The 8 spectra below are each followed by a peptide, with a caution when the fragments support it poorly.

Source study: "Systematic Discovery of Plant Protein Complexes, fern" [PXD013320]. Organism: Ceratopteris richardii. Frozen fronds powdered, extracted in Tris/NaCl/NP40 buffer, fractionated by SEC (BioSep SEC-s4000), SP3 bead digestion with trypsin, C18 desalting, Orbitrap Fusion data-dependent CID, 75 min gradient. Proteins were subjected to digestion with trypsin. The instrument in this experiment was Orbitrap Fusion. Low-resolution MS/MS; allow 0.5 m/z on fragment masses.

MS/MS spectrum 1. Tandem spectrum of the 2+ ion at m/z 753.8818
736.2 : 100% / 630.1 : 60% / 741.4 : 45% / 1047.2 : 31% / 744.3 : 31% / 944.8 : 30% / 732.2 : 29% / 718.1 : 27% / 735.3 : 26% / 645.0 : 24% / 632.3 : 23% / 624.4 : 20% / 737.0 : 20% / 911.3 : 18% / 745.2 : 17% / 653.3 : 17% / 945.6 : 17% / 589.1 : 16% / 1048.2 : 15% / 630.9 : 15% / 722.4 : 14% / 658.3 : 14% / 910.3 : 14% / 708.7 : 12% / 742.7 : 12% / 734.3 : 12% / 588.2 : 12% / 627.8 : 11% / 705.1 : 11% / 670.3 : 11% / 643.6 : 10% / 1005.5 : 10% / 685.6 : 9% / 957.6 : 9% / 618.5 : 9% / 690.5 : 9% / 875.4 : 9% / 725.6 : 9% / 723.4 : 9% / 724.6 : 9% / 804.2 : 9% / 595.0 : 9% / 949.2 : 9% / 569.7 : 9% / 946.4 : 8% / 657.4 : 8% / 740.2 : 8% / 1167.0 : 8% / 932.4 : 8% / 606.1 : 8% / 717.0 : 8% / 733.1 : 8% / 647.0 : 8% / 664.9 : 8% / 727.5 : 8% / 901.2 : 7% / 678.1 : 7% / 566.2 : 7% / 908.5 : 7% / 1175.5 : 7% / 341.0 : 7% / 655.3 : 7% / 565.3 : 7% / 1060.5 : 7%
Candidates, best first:
* FALQN[Deamidated]GAVVSEAGSR 80%
Matched peaks: [(1047.2, "y11"), (645.0, "y13++"), (632.3, "b6"), (1048.2, "y11 isotope"), (588.2, "y6-H2O or y12++"), (875.4, "y9"), (932.4, "y10"), (606.1, "y6"), (901.2, "b9"), (1175.5, "y12")]

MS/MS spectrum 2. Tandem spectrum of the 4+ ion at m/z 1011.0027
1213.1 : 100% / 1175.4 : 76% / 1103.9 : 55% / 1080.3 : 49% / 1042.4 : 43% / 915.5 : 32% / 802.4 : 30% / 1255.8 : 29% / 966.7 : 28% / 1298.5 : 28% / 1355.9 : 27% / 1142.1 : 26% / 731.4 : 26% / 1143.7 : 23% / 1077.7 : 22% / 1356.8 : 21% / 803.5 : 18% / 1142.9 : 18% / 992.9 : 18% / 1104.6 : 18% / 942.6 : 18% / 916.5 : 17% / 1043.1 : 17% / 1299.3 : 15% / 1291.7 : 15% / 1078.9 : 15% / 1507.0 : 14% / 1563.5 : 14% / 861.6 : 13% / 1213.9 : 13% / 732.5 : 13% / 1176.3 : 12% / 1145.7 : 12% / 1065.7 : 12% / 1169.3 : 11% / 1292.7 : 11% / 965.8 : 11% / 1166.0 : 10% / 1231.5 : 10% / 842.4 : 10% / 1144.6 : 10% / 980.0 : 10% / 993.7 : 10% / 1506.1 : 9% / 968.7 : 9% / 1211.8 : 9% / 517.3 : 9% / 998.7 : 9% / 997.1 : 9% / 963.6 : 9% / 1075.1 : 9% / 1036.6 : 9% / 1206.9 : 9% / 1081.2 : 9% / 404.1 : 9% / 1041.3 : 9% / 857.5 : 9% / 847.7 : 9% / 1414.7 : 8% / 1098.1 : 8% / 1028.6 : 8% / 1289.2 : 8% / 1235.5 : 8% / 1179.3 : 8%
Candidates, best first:
* DAPNGSIILLHGC[Carbamidomethyl]AHNPTGIDPTTEQWDIIADVIQEK selected as M+2 85%
Molecular formula: C176H276N48O59S | Order taken from the database: D1-G19, I20-E25, Q35-E36
Matched peaks: [(1213.1, "b34+++"), (1175.4, "b33+++"), (1103.9, "b31+++"), (1080.3, "b30+++"), (1042.4, "b29+++"), (915.5, "y8"), (802.4, "y7"), (1298.5, "b36+++"), (1355.9, "b26++"), (1142.1, "b32+++"), (731.4, "y6"), (1143.7, "y10"), (803.5, "y7 isotope"), (916.5, "y8 isotope"), (1291.7, "b25++"), (861.6, "b25+++"), (732.5, "y6 isotope"), (1144.6, "y10 isotope"), (1506.1, "b28++"), (517.3, "y4"), (963.6, "b19++"), (404.1, "y3"), (1028.6, "y9")]

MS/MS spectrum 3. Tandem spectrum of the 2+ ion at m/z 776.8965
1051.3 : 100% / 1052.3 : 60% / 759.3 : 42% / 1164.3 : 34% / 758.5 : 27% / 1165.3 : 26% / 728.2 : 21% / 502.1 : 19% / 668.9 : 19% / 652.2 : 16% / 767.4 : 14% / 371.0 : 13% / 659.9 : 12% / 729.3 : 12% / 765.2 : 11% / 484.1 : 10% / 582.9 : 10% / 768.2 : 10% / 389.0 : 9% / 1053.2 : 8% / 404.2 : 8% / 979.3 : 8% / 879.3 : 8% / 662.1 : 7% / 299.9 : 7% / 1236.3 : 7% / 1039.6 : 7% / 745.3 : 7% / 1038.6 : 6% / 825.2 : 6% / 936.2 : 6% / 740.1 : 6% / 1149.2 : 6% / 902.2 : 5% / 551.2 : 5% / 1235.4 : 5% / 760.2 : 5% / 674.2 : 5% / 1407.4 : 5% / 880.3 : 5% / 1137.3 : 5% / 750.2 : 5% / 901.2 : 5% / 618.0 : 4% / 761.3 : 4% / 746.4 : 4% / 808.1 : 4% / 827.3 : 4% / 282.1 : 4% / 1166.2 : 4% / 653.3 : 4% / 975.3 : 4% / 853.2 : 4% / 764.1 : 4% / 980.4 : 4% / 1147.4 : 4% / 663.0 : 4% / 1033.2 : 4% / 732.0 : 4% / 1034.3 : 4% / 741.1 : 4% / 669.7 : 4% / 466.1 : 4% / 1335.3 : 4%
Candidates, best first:
* DTTALN[Deamidated]GNITFSVAK 98%
Molecular formula: C67H109N17O25 | Mass error: +0.3 ppm | Order taken from the database: D1-T2, N6-G7, V13-K15
Matched peaks: [(1051.3, "y10"), (1052.3, "y10 isotope"), (1164.3, "y11"), (1165.3, "y11 isotope"), (502.1, "b5"), (668.9, "y13++"), (652.2, "y6"), (371.0, "b4-H2O"), (659.9, "y13-H2O++"), (765.2, "y7"), (484.1, "b5-H2O"), (582.9, "y11++"), (389.0, "b4"), (404.2, "y4"), (879.3, "y8"), (299.9, "b3-H2O"), (1236.3, "b12"), (1149.2, "b11"), (551.2, "y5"), (1235.4, "y12"), (674.2, "b7"), (880.3, "y8 isotope"), (901.2, "b9"), (653.3, "y6 isotope"), (1147.4, "y11-NH3")]

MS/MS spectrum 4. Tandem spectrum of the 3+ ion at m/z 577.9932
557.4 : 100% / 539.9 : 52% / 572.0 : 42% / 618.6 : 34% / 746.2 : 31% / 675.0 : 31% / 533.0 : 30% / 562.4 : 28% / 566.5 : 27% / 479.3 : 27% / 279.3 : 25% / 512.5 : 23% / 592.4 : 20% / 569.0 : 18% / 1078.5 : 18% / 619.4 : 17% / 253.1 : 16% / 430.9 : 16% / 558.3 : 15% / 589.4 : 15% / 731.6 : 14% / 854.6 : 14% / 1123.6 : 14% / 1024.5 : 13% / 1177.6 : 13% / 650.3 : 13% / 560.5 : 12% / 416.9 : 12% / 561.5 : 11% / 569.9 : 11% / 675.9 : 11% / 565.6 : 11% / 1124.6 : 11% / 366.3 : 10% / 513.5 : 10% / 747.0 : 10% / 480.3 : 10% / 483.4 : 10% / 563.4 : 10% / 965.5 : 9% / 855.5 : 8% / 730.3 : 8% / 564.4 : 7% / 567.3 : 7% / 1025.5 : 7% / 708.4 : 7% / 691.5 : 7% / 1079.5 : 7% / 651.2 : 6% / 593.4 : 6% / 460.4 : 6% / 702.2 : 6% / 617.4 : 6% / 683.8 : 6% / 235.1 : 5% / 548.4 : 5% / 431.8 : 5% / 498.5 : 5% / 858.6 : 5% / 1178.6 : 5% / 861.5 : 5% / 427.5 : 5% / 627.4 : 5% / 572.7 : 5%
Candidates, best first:
* QLSAMHPIYVLILPH 99%
Molecular formula: C82H130N20O19S | Mass error: +2.1 ppm | Order taken from the database: Q1-L2, S3-H6, P7-I8, P14-H15
Matched peaks: [(572.0, "p-H2O+++"), (618.6, "b11-H2O++"), (746.2, "y13++"), (675.0, "b12-H2O++"), (533.0, "y9++"), (479.3, "y4"), (512.5, "b9-H2O++"), (592.4, "y5"), (253.1, "y2"), (430.9, "b8-H2O++"), (731.6, "b13-H2O++"), (854.6, "y7"), (650.3, "b6-H2O"), (366.3, "y3"), (480.3, "y4 isotope"), (855.5, "y7 isotope"), (691.5, "y6"), (593.4, "y5 isotope"), (683.8, "b12++"), (235.1, "y2-H2O"), (861.5, "b8-NH3"), (627.4, "b11++")]

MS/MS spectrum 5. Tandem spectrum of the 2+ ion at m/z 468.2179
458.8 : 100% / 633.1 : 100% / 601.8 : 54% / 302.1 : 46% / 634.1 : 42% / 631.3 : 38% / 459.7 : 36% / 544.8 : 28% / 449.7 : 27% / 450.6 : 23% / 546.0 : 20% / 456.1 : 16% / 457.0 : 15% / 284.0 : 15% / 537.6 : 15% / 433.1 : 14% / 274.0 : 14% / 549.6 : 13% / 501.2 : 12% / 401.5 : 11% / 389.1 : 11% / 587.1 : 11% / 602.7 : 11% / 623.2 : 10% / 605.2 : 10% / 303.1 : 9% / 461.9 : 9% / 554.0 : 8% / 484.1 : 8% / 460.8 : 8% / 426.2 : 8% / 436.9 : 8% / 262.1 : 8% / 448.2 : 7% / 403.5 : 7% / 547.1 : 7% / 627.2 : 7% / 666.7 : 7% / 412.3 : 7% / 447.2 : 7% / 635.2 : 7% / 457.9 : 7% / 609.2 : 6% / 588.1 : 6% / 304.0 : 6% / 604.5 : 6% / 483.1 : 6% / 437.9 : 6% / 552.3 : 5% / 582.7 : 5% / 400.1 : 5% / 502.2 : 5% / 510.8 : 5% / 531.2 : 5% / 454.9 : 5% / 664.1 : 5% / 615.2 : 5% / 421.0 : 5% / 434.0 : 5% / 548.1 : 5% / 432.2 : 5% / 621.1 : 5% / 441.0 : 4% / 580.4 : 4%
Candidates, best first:
* DWSLEER selected as M+1 85%
Molecular formula: C40H59N11O15 | Order taken from the database: D1-W2, E6-R7
Matched peaks: [(458.8, "p-H2O++"), (633.1, "y5"), (302.1, "b2"), (634.1, "y5 isotope"), (631.3, "b5"), (284.0, "b2-H2O"), (433.1, "y3"), (274.0, "a2"), (389.1, "b3"), (484.1, "b4-H2O"), (434.0, "y3 isotope")]

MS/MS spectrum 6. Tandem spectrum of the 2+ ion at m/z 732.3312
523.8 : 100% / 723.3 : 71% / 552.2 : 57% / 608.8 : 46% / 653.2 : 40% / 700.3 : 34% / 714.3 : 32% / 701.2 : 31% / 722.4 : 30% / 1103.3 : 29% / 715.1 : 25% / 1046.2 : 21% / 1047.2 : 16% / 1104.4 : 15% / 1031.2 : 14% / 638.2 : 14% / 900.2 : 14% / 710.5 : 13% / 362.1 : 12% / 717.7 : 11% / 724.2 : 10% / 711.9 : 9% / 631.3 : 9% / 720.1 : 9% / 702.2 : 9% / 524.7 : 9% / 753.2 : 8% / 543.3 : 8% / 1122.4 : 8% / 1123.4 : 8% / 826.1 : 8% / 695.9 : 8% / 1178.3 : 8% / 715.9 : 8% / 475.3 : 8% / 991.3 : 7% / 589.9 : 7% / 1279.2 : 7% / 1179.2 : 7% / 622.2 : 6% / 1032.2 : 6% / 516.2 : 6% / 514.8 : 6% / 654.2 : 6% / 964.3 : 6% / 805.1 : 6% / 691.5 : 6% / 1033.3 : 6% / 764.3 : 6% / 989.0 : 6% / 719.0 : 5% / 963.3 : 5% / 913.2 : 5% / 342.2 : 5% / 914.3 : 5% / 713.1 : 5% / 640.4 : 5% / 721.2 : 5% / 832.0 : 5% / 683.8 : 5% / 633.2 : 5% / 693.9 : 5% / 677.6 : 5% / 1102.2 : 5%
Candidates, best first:
* PSTFMM[Oxidation]DYLSQK 85%
* PSTFM[Oxidation]MDYLSQK 10%
Molecular formula: C64H98N14O21S2 | Mass error: +0.4 ppm | Order taken from the database: S2-T3, S10-K12
Matched peaks (best match): [(723.3, "p-H2O++"), (1031.2, "y8"), (638.2, "y5"), (900.2, "y7"), (362.1, "y3"), (631.3, "y10-H2O++"), (753.2, "y6"), (826.1, "b7"), (1178.3, "y9"), (475.3, "y4"), (1179.2, "y9 isotope"), (1032.2, "y8 isotope"), (516.2, "y8++"), (989.0, "b8"), (683.8, "y11++"), (1102.2, "b9")]

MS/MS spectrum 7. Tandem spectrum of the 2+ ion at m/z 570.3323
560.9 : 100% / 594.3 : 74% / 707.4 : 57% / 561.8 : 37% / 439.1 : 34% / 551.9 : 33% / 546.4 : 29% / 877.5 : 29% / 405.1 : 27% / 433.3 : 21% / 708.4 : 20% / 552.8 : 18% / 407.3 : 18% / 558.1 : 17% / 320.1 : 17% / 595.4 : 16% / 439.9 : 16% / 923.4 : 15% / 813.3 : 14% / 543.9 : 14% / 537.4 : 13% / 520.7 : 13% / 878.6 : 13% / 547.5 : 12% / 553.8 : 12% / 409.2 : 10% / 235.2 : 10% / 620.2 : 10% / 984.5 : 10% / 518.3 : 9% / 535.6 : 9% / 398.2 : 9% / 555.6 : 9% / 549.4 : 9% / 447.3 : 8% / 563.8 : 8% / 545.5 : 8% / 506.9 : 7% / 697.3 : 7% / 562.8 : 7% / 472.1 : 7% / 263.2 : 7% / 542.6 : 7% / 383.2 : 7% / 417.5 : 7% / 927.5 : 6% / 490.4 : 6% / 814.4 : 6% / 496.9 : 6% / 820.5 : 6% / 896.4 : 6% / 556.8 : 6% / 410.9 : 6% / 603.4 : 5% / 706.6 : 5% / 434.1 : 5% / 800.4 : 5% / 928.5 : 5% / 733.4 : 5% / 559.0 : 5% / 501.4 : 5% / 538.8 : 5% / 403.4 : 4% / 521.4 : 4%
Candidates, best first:
* VYGLIGKPVGH 98%
Molecular formula: C54H86N14O13 | Mass error: +0.1 ppm | Order taken from the database: V1-Y2, P8-V9
Matched peaks: [(560.9, "p-H2O++"), (594.3, "y6"), (707.4, "y7"), (439.1, "y9++"), (546.4, "b5"), (877.5, "y9"), (433.3, "b4"), (708.4, "y7 isotope"), (320.1, "b3"), (595.4, "y6 isotope"), (537.4, "y5"), (878.6, "y9 isotope"), (547.5, "b5 isotope"), (409.2, "y4"), (235.2, "a2"), (984.5, "b10"), (263.2, "b2"), (927.5, "b9"), (820.5, "y8"), (410.9, "y8++"), (603.4, "b6")]

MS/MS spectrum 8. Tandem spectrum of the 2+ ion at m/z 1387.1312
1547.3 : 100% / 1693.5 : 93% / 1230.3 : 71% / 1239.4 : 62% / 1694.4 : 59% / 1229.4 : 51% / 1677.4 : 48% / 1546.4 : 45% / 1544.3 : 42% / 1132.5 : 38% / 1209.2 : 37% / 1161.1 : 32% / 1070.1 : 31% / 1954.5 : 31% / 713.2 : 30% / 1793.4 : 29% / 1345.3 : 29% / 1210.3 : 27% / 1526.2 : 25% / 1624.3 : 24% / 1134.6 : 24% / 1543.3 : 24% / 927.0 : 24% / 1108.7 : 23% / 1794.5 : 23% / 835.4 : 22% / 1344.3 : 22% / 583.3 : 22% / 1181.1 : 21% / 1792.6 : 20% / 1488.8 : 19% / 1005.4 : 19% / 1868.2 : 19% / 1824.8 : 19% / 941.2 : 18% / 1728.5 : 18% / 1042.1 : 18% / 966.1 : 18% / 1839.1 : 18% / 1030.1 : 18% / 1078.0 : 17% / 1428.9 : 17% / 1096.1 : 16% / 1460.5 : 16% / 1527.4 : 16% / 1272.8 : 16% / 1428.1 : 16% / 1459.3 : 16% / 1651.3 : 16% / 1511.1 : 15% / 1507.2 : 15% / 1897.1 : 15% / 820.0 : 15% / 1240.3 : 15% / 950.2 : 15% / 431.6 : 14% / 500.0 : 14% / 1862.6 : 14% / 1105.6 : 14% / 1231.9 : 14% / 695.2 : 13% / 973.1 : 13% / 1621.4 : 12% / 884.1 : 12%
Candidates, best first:
* INADGSDFC[Carbamidomethyl]VFSDDPQYQIEPINK selected as M+1 75%
Matched peaks: [(1693.5, "y14"), (1694.4, "y14 isotope"), (1229.4, "y10"), (1546.4, "y13"), (1132.5, "y9"), (1209.2, "b11-NH3"), (713.2, "y6"), (1210.3, "b11-NH3 isotope"), (1526.2, "b14-NH3"), (1543.3, "b14"), (1344.3, "y11"), (1792.6, "y15"), (1460.5, "y12 isotope"), (1527.4, "b14-NH3 isotope"), (1272.8, "y22++"), (1459.3, "y12"), (820.0, "b8"), (695.2, "y6-H2O")]